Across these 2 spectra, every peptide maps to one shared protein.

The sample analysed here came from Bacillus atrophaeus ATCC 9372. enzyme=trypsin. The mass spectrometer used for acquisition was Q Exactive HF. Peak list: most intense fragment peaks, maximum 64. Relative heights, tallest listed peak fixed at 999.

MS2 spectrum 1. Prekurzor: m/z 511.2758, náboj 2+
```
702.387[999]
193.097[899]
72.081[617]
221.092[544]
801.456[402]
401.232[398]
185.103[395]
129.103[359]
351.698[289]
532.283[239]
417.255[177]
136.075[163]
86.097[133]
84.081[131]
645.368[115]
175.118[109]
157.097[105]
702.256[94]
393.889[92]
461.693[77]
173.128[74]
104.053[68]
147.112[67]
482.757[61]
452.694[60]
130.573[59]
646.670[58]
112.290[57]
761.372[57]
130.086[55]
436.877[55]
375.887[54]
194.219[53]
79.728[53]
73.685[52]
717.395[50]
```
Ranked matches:
#1 GYVGLDNKR: 0.99
Interpreted peaks: 72.08 is V immonium, 84.08 is K-NH3 immonium, 86.10 is L/I immonium, 129.10 is int VG-CO, 136.08 is Y immonium, 157.10 is int VG, 175.12 is y1, 193.10 is a2, 221.09 is b2, 351.70 is y6++, 401.23 is y7++, 417.26 is y3, 532.28 is y4, 645.37 is y5, 702.39 is y6, 801.46 is y7

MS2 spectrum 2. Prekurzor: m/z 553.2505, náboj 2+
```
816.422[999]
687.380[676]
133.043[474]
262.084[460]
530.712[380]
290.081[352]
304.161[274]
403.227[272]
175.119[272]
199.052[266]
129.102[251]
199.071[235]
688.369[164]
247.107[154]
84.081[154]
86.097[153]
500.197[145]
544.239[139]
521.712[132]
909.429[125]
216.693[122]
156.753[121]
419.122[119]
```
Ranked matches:
#1 C[Carbamidomethyl]EEGNIVER: 0.99
Interpreted peaks: 86.10 is L/I immonium, 133.04 is a1, 175.12 is y1, 262.08 is a2, 290.08 is b2, 304.16 is y2, 403.23 is y3, 419.12 is b3, 544.24 is parent-H2O++, 687.38 is y6, 816.42 is y7

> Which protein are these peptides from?
DNA topoisomerase 1 (topA, A0ABM5LW71).

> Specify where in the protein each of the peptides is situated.
GYVGLDNKR (491-499), CEEGNIVER (622-630).

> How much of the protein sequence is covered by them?
Covered: 18 of 691 residues = 3%.